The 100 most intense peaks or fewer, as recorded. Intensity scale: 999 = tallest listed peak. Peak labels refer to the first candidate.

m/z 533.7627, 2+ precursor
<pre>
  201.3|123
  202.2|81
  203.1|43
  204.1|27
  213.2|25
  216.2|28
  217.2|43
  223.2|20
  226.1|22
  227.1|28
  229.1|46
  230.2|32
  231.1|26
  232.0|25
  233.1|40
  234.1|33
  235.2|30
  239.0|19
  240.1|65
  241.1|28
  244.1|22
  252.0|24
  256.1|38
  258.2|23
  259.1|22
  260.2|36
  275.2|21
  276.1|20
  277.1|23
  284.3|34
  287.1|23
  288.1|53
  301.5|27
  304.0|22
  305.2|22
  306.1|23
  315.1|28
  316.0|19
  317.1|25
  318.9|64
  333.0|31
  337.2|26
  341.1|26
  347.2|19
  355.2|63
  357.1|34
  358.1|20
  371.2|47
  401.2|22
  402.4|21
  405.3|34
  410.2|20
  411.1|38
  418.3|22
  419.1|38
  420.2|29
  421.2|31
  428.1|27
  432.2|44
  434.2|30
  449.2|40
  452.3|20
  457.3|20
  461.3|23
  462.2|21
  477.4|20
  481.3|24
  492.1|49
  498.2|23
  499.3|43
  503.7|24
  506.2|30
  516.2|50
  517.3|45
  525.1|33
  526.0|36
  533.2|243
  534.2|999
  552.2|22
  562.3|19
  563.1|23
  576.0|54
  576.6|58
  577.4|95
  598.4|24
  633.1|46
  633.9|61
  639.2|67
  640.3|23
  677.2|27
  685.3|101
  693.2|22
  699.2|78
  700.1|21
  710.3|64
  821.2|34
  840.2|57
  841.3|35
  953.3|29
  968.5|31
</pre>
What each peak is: a2 201.3; y6 639.2; y7 710.3; y5 492.1; b2 229.1; b3 357.1; y4 405.3; b4 428.1; y6+i 640.3; b4-18 410.2
Candidate sequences:
  DLQAFSGNSK, 98%
Mods: none; Monoisotopic mass: 1065.5091 Da; Mass error: +1.6 ppm; Organism: Bacillus subtilis; Stretches of unproven order: D1-L2, G7-K10

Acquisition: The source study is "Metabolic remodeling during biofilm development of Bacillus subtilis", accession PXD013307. The sample is from Bacillus subtilis subsp. subtilis NCIB 3610 = ATCC 6051 = DSM 10. Experimental condition: strain: NCIB 3610; material: pellicle biofilm cells; time: 32 h. Peptides were generated by digestion with trypsin. Tandem mass spectra were obtained by HCD. The fragment scans are low resolution (about ±0.5 m/z).